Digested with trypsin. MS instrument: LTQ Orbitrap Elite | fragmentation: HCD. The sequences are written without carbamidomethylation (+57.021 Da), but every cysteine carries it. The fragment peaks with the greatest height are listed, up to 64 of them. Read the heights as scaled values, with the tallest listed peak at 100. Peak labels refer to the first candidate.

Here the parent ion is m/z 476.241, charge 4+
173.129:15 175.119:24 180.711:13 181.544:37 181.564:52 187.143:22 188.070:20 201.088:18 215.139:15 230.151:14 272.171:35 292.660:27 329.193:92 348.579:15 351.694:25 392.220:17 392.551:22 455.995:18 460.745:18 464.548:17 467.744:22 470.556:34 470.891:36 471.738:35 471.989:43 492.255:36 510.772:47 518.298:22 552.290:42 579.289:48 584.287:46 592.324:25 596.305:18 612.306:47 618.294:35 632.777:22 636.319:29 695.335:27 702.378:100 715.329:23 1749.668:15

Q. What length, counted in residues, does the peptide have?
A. 17 residues in total.

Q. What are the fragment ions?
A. 175.12: y1, 272.17: y2, 329.19: y3, 492.26: y4, 579.29: y5, 636.32: y6, 695.34: y12++, 510.77: b9++, 584.29: b10++, 618.29: y6-H2O, 471.74: prec-H2O++++, 471.99: prec-NH3++++

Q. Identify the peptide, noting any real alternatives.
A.
#1 GVKIDKTDYM(ox)VGSYGPR, very high